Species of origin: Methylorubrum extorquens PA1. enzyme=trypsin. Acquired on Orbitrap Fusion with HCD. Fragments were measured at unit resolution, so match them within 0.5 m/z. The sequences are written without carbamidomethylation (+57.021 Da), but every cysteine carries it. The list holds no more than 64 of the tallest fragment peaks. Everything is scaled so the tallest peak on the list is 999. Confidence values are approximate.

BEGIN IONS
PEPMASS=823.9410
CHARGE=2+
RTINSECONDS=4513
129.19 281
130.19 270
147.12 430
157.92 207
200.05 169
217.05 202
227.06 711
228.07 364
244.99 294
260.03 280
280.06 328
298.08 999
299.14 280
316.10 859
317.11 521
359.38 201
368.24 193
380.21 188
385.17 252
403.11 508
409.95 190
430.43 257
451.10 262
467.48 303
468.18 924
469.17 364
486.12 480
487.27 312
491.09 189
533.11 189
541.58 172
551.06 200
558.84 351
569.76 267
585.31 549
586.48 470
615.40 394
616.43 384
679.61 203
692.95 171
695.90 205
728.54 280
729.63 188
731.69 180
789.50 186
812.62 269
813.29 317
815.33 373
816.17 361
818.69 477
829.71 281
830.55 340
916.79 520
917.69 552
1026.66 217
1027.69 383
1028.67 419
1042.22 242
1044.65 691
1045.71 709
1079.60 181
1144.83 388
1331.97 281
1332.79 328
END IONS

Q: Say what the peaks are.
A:
- 147.12: y1
- 359.38: y3
- 430.43: y4
- 615.40: y6
- 728.54: y7
- 829.71: y8
- 1044.65: y10
- 1331.97: y13
- 244.99: b2
- 316.10: b3
- 403.11: b4
- 129.19: y1-18
- 1026.66: y10-18
- 692.95: y14-18(2+)
- 227.06: b2-18
- 298.08: b3-18
- 385.17: b4-18
- 486.12: b5-18
- 585.31: b6-18
- 217.05: a2
- 815.33: prec-18(2+)

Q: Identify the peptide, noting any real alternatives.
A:
* (+43.01)-NSASTVQSTLNAAVLK, probability 90%

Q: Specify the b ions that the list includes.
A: b2, b3 and b4.